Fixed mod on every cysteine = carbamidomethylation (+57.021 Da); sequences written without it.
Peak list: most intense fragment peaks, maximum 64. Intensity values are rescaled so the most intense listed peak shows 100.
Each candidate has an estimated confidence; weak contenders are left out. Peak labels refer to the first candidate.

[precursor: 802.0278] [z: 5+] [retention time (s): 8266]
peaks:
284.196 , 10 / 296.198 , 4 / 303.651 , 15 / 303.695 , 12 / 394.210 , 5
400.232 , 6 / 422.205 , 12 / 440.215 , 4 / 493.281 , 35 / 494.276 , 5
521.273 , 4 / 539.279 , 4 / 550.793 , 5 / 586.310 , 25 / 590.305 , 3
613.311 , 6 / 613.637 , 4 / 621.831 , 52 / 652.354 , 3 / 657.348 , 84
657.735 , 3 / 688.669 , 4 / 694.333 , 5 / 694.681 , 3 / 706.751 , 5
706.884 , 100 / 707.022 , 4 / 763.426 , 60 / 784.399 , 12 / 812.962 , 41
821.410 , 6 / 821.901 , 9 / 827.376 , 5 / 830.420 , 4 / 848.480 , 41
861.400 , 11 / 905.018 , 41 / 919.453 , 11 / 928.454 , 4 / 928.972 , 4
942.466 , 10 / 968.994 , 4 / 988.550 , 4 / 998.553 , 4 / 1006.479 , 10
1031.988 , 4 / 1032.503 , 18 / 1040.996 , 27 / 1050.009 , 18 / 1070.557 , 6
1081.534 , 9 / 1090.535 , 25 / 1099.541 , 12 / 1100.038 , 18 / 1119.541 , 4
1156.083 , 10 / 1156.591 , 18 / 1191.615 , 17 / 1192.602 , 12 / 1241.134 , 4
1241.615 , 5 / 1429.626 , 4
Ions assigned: internal VIA 284.196 | internal PVV 296.198 | y4 400.232 | b4-H2O 422.205 | b4 440.215 | y10++ 493.281 | b5-H2O 521.273 | b5 539.279 | y11++ 550.793 | y12++ 586.310 | y13-NH3++ 613.311 | y13++ 621.831 | b6 652.354 | y14++ 657.348 | y15++ 706.884 | y16++ 763.426 | y8-NH3 784.399 | y17++ 812.962 | y18++ 848.480 | y19++ 905.018 | b18++ 942.466 | b19++ 1006.479 | b20-H2O++ 1040.996 | b20++ 1050.009 | b21-H2O++ 1090.535 | b21++ 1099.541 | b21++ isotope 1100.038 | b22++ 1156.083 | b22++ isotope 1156.591 | b23++ 1191.615 | b24++ 1241.134
Best match: ENPVVINTIASHHGDVEAQSVIAVLVAAADALSSARPGAR (confidence 0.90)
Mods: none | Precursor error: -0.1 ppm | Intensity explained: 78% | Organism: Streptococcus mutans

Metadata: The sample under study is from Streptococcus mutans serotype C. The sample: material: cytoplasmic membrane; medium: Terleckyj defined medium; genotype: wild type. Proteolysis was carried out with trypsin. For these measurements the instrument was Q Exactive HF.